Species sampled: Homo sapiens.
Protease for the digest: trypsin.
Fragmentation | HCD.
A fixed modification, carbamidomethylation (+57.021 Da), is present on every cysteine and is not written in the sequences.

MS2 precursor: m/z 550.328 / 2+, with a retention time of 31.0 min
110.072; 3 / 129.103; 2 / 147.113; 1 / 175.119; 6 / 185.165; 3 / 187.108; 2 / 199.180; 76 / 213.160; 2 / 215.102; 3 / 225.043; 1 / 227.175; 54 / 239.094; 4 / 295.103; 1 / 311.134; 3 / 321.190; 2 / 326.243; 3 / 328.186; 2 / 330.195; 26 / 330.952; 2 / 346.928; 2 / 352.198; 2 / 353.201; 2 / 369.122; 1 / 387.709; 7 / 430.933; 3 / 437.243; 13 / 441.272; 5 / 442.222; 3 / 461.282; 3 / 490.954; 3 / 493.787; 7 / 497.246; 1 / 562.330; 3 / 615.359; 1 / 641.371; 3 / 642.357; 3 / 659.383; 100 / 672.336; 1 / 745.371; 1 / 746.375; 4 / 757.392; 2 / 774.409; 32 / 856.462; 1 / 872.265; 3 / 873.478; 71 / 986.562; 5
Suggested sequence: IIVDPTTGKR
Confidence in the match: 99%
Close rivals: none close
Monoisotopic mass: 1098.6397 Da
Source protein: Serine/threonine-protein kinase PLK2 (PLK2, Q9NYY3)
Residues: 72-81
Species: Homo sapiens
Ions assigned: y1 (175.119), internal-IV-CO (185.165), internal-VD-CO (187.108), a2 (199.180), internal-IV (213.160), internal-VD (215.102), b2 (227.175), y6-H2O^2 (321.190), b3 (326.243), internal-IVD (328.186), y6^2 (330.195), y7^2 (387.709), y8^2 (437.243), b4 (441.272), y4 (461.282), y9^2 (493.787), y5 (562.330), y6-H2O (641.371), y6-NH3 (642.357), y6 (659.383), y7 (774.409), y8 (873.478), y9 (986.562)